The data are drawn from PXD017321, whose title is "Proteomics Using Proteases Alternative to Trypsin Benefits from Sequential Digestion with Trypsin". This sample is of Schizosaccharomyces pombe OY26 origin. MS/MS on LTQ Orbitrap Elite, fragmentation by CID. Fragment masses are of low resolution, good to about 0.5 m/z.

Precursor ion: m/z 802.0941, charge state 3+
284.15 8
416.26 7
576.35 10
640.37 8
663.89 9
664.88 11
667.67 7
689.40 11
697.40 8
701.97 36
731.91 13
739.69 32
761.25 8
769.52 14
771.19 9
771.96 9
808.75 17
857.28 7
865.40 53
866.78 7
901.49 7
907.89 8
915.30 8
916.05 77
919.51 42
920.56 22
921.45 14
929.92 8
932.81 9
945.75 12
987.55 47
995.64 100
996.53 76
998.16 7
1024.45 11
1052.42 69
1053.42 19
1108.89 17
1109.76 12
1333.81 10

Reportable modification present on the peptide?
Yes. On the peptide: carbamidomethylation on C5 and carbamidomethylation on C18.

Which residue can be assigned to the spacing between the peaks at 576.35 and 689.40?
That is a gap of 113.05, so it matches leucine or isoleucine (L/I) (residue mass 113.08).

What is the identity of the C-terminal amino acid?
Arginine [R].

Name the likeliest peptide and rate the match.
TSIIC(+57.02)TIGPKSNNVETLC(+57.02)KLR
Estimated probability: 99%

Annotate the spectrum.
b3-18 (284.15) | y3 (416.26) | y4 (576.35) | y11^2+ (667.67) | y5 (689.40) | y18^3+ (701.97) | y19^3+ (739.69) | y14^2+ (808.75) | y15^2+ (865.40) | y7-18 (901.49) | y7 (919.51) | y7 M+1 (920.56) | y17^2+ (995.64) | y18^2+ (1052.42) | y19^2+ (1108.89) | y11 (1333.81)